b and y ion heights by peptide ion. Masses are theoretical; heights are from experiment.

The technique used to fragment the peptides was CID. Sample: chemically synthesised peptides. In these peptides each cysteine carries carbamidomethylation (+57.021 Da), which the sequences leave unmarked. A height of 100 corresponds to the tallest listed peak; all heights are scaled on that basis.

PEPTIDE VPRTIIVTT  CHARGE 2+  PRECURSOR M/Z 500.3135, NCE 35
* 197.128;1% <b2>
* 221.113;35% <y2>
* 284.184;9% <b5^2+>
* 320.182;5% <y3>
* 340.726;5% <b6^2+>
* 353.230;2% <b3>
* 390.261;8% <b7^2+>
* 433.266;3% <y4>
* 440.784;57% <b8^2+>
* 450.779;3% <y8^2+>
* 454.277;1% <b4>
* 546.350;1% <y5>
* 567.361;6% <b5>
* 647.397;1% <y6>
* 680.445;38% <b6>
* 779.514;100% <b7>
* 803.499;1% <y7>
* 880.561;19% <b8>
* 900.551;1% <y8>

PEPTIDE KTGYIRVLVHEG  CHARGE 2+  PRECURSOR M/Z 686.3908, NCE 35
* 205.082;1% <y2>
* 230.150;1% <b2>
* 287.171;1% <b3>
* 327.184;1% <y6^2+>
* 342.141;12% <y3>
* 360.214;1% <b6^2+>
* 405.235;1% <y7^2+>
* 441.209;5% <y4>
* 450.235;2% <b4>
* 466.290;1% <b8^2+>
* 515.824;1% <b9^2+>
* 543.309;2% <y9^2+>
* 554.293;5% <y5>
* 563.319;5% <b5>
* 571.819;6% <y10^2+>
* 584.353;40% <b10^2+>
* 622.343;24% <y11^2+>
* 648.875;100% <b11^2+>
* 653.362;4% <y6>
* 719.420;2% <b6>
* 809.463;4% <y7>
* 818.488;4% <b7>
* 922.547;4% <y8>
* 931.572;11% <b8>
* 1030.641;26% <b9>
* 1085.610;2% <y9>
* 1142.632;7% <y10>
* 1167.700;3% <b10>
* 1243.679;9% <y11>

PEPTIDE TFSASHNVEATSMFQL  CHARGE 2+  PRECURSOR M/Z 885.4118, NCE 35
* 260.160;4% <y2>
* 336.155;1% <b3>
* 407.193;23% <b4>
* 407.229;23% <y3>
* 487.222;1% <b9^2+>
* 494.225;11% <b5>
* 522.741;1% <b10^2+>
* 538.269;9% <y4>
* 573.265;1% <b11^2+>
* 616.781;4% <b12^2+>
* 625.301;32% <y5>
* 631.283;4% <b6>
* 682.301;10% <b13^2+>
* 682.319;10% <y12^2+>
* 726.349;29% <y6>
* 745.326;7% <b7>
* 755.835;26% <b14^2+>
* 761.354;8% <y14^2+>
* 797.386;33% <y7>
* 819.865;83% <b15^2+>
* 844.395;39% <b8>
* 926.429;19% <y8>
* 973.437;58% <b9>
* 1025.497;2% <y9>
* 1044.474;68% <b10>
* 1139.540;2% <y10>
* 1145.522;100% <b11>
* 1232.554;23% <b12>
* 1276.599;1% <y11>
* 1363.595;71% <b13>
* 1363.631;71% <y12>
* 1434.668;1% <y13>
* 1510.663;68% <b14>
* 1521.700;2% <y14>

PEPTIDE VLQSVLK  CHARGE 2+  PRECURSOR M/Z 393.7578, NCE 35
* 147.113;2% <y1>
* 213.160;31% <b2>
* 260.197;2% <y2>
* 287.682;1% <y5^2+>
* 341.218;5% <b3>
* 344.224;2% <y6^2+>
* 359.265;1% <y3>
* 428.250;1% <b4>
* 446.297;12% <y4>
* 527.319;1% <b5>
* 574.356;100% <y5>
* 640.403;3% <b6>
* 687.440;9% <y6>

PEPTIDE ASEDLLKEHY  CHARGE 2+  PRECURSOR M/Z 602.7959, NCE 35
* 182.081;5% <y1>
* 288.119;2% <b3>
* 319.140;15% <y2>
* 345.184;2% <y5^2+>
* 401.727;3% <y6^2+>
* 403.146;12% <b4>
* 448.183;14% <y3>
* 459.240;13% <y7^2+>
* 512.259;100% <b9^2+>
* 516.230;12% <b5>
* 523.761;32% <y8^2+>
* 567.277;38% <y9^2+>
* 576.278;46% <y4>
* 629.314;12% <b6>
* 689.362;43% <y5>
* 757.409;2% <b7>
* 802.446;23% <y6>
* 886.452;19% <b8>
* 917.473;19% <y7>
* 1023.511;10% <b9>
* 1046.515;8% <y8>
* 1133.547;1% <y9>